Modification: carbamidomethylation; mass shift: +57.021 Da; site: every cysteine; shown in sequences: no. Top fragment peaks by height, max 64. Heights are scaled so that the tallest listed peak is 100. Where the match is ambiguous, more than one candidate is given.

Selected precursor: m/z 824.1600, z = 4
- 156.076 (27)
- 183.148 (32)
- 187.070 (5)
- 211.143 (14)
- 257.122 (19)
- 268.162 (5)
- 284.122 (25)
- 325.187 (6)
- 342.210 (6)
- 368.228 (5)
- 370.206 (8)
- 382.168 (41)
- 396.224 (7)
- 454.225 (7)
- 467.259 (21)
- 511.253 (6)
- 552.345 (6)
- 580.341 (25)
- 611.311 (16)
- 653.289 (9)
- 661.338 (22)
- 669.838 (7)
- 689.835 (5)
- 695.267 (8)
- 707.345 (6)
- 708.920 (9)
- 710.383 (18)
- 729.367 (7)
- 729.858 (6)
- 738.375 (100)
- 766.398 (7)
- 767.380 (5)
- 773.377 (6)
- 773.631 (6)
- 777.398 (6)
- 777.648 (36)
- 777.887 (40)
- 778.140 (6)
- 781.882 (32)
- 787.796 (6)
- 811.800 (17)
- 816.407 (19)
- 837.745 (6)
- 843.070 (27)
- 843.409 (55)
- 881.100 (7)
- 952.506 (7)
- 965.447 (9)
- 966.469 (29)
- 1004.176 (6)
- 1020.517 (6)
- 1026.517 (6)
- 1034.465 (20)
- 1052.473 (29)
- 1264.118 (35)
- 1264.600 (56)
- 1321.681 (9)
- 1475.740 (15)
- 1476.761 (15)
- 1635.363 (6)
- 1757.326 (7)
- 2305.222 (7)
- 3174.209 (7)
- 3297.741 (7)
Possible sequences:
  DAPLGGAAIPGGHQSGSSGLSPGPSGQELVTKPEH selected as M+1	90%
Modifications: none
Calculated mass: 3291.6120 Da
Intensity explained: 56%
Bond coverage: 14 of 34
Protein's organism: Homo sapiens
Stretches of unproven order: D1-A2, L4-G5, A7-I9, P10-L20, P24-Q27, E28-L29, T31-K32, P33-E34
Ions assigned: 156.076 y1 +H, 382.168 y3 +PE, 611.311 y5 +TK, 710.383 y6 +V, 952.506 y8 +EL, 1321.681 y12, 661.338 y12^2, 689.835 y13^2 +G, 1475.740 y14 +P, 738.375 y14^2, 781.882 y15^2 +S, 1264.118 y26^2, 843.070 y26^3, 187.070 b2 +DA, 284.122 b3 +P, 454.225 b5 +LG, 511.253 b6 +G, 766.398 b9 +AAI, 729.367 y14-H2O^2, 729.858 y14-NH3^2, 773.377 y15-NH3^2, 183.148 internal-PL-CO, 211.143 internal-PL, 257.122 internal-GGAA, 268.162 internal-PLG, 325.187 internal-PLGG, 396.224 internal-PLGGA, 467.259 internal-PLGGAA, 843.409 y26^3 iso1

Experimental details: Sample: Homo sapiens. Ions fragmented via HCD.